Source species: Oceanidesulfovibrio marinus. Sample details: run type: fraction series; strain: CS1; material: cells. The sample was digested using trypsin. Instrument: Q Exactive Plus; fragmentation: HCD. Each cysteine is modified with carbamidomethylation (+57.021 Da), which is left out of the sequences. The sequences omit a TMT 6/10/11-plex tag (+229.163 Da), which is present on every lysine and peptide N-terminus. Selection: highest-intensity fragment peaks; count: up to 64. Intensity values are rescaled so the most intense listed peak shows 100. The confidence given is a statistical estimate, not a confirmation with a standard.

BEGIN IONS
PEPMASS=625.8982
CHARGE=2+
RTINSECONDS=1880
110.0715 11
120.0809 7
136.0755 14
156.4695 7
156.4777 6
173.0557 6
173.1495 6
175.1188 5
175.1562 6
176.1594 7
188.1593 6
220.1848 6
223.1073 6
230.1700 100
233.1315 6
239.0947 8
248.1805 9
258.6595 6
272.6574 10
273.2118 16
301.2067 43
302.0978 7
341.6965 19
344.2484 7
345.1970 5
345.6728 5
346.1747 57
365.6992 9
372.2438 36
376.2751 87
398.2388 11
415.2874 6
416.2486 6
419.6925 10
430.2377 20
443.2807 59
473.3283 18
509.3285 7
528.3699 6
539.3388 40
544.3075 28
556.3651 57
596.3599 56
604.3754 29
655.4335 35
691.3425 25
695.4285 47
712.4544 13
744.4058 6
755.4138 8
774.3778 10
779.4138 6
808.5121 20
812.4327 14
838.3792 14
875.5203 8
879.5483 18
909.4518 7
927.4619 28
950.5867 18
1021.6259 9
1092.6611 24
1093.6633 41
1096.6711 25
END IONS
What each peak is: 376.2751 is y1 +K, 539.3388 is y2 +Y, 596.3599 is y3 +G, 695.4285 is y4 +V, 808.5121 is y5 +I, 879.5483 is y6 +A, 950.5867 is y7 +A, 301.2067 is b1 +A, 372.2438 is b2 +A, 443.2807 is b3 +A, 556.3651 is b4 +I, 655.4335 is b5 +V, 712.4544 is b6 +G, 875.5203 is b7 +Y, 273.2118 is a1, 344.2484 is a2, 415.2874 is a3, 528.3699 is a4, 136.0755 is imm Y, 230.1700 is whole tag
Plausible peptides: {"AAAIVGYK": "99%"}
Modifications: only the fixed ones
Mass error: +1.5 ppm
Share of listed intensity explained: 55%
Bond coverage: 7 of 7
Protein's organism: Oceanidesulfovibrio marinus
Observed mass: 1249.782 Da
Stretches of unproven order: none